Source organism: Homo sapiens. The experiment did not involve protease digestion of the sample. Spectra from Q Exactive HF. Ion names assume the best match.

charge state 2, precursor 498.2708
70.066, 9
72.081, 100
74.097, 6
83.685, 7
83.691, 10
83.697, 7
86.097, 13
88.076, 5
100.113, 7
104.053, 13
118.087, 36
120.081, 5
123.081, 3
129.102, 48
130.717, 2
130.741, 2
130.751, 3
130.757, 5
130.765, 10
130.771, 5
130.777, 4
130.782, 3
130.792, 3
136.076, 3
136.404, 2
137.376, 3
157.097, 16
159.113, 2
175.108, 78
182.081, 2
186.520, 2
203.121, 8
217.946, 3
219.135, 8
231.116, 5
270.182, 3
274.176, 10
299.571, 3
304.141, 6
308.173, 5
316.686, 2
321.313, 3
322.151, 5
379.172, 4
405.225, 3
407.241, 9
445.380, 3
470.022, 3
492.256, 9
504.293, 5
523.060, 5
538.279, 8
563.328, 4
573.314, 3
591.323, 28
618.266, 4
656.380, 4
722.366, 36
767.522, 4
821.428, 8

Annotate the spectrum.
118.087 is y1 +V | 175.108 is y2 +G | 274.176 is y3 +V | 322.151 is b3 +SPH | 379.172 is b4 +G | 492.256 is b5 +L | 591.323 is b6 +V | 722.366 is b7 +M | 821.428 is b8 +V | 304.141 is b3-H2O | 573.314 is b6-H2O | 157.097 is a2 | 563.328 is a6 | 203.121 is internal-VM-CO | 231.116 is internal-VM | 270.182 is internal-GLV | 308.173 is internal-HGL | 405.225 is internal-PHGL | 407.241 is internal-HGLV | 504.293 is internal-PHGLV | 70.066 is imm(P) | 72.081 is imm(V) | 86.097 is imm(L/I) | 104.053 is imm(M)

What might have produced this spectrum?
SPHGLVMVGV
Confidence in the match: 0.99

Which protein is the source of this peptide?
Uncharacterized protein C3orf38 (C3orf38, Q5JPI3), residues 227 to 236.

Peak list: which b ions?
b3, b4, b5, b6, b7 and b8.

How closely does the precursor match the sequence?
The m/z should be 498.2708 in theory, so the error is +0.1 ppm.